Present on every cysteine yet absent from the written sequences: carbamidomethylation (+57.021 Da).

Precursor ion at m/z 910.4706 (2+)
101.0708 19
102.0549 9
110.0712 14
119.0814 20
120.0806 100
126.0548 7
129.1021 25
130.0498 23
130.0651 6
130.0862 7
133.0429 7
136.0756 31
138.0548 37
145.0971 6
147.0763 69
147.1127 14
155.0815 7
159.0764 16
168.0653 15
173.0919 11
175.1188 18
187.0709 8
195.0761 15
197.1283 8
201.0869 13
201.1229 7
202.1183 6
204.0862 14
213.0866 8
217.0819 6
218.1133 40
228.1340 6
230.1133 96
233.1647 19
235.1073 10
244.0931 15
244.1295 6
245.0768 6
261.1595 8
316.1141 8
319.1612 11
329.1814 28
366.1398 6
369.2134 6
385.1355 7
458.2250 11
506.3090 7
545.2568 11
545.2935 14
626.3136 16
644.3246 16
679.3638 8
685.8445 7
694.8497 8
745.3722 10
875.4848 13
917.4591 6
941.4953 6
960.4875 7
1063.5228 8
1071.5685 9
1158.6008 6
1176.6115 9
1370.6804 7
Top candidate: TQVQ(deam)SVIDKASETLTAQ (high)
Theoretical neutral mass: 1818.9211 Da; Precursor mass error: +3.1 ppm; Share of listed intensity explained: 49%; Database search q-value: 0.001; From protein: Apolipoprotein A-I (Apoa1, Q00623)
Peak assignments:
* 101.07 = Imm-Q
* 102.05 = Imm-E
* 130.05 = y1-NH3
* 145.10 = int. TA-CO
* 147.08 = y1
* 155.08 = int. TA-H2O
* 159.08 = int. AS
* 173.09 = int. TA
* 201.09 = y2-NH3
* 202.12 = a2
* 213.09 = b2-NH3
* 217.08 = int. Q(deam)S
* 218.11 = y2
* 228.13 = int. QV
* 230.11 = b2
* 244.13 = int. DK
* 319.16 = y3
* 329.18 = b3
* 458.23 = b4
* 545.26 = b5
* 626.31 = b6-H2O
* 644.32 = b6
* 685.84 = b13-H2O++
* 694.85 = b13++
* 1063.52 = y10
* 1071.57 = b10
* 1158.60 = b11
* 1176.61 = y11
* 1370.68 = b13-H2O

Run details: Taxonomy: Mus musculus. Recorded for this sample: material: blood plasma. Peptides were produced with trypsin as the protease. The experiment used HCD for fragmentation.